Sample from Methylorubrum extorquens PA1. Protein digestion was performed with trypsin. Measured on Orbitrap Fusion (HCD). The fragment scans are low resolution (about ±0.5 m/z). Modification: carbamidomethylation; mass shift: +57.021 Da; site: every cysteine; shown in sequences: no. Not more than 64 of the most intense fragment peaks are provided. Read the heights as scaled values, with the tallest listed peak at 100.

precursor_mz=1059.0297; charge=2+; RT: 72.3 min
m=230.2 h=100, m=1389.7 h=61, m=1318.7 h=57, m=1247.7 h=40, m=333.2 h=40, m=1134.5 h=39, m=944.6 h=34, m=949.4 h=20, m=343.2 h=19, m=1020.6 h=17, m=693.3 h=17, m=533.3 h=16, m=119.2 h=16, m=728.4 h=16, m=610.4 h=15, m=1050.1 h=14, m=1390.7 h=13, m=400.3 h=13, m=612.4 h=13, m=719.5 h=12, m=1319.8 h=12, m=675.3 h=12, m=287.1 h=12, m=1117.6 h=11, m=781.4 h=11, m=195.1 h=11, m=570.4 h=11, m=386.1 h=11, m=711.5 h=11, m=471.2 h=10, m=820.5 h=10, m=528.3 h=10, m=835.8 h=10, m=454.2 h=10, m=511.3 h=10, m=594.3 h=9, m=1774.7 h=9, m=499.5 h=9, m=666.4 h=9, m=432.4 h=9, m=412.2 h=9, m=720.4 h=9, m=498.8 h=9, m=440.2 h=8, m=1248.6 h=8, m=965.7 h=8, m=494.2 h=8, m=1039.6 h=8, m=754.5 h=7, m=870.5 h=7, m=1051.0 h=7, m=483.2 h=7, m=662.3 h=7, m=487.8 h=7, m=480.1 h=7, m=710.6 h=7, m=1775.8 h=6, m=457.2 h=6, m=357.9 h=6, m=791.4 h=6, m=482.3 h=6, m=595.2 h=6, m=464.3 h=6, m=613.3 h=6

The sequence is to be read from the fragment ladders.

The 2+ precursor ion, m/z 1059.0297, has neutral mass 2116.045 Da.

The y ions, taken from the C-terminus, build up from water plus a proton (19.018):
y2 333.2: +314.2 = a gap that may be K/Q + W (this step gives no order)
y3 432.4: +99.2 = V
y4 533.3: +100.9 = T
y5 662.3: +129.0 = E
y6 719.5: +57.2 = G
y7 820.5: +101.0 = T
y8 949.4: +128.9 = E
y9 1020.6: +71.2 = A
y10 1134.5: +113.9 = N
y11 1247.7: +113.2 = L/I
y12 1318.7: +71.0 = A
y13 1389.7: +71.0 = A
From the last y ion up to MH+: 727.4 = residues not identified by this step

b series (read from the N-terminus; start 1.007, a proton):
b2 230.2: +229.2 = a gap that may be D + N, or K/Q + T (this step gives no order)
b3 343.2: +113.0 = L/I
b 728.4: +385.2 = residues not identified by this step
b 870.5: +142.1 = a gap consistent with A + A

These singly charged ions give only part of the sequence: [229.2]L[385.2]AALNAETGETV[314.2]. L stands for leucine or isoleucine, which have the same mass.

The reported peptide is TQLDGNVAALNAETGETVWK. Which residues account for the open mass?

TQ weighs 229.106, for the gap of 229.2.
DGNV weighs 385.160, for the gap of 385.2.
WK weighs 314.174, for the gap of 314.2.
Whole peptide: calculated 2116.044 Da, measured 2116.045.

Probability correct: 0.99
Matched peaks:
mz,ion
230.2,b2
333.2,y2
343.2,b3
432.4,y3
440.2,b4-H2O
533.3,y4
612.4,b6-NH3
613.3,b6-NH3 isotope
662.3,y5
711.5,b7-NH3
719.5,y6
728.4,b7
781.4,b8-H2O
820.5,y7
870.5,b9
944.6,y18++
949.4,y8
1020.6,y9
1050.1,p-H2O++
1117.6,y10-NH3
1134.5,y10
1247.7,y11
1248.6,y11 isotope
1318.7,y12
1319.8,y12 isotope
1389.7,y13
1390.7,y13 isotope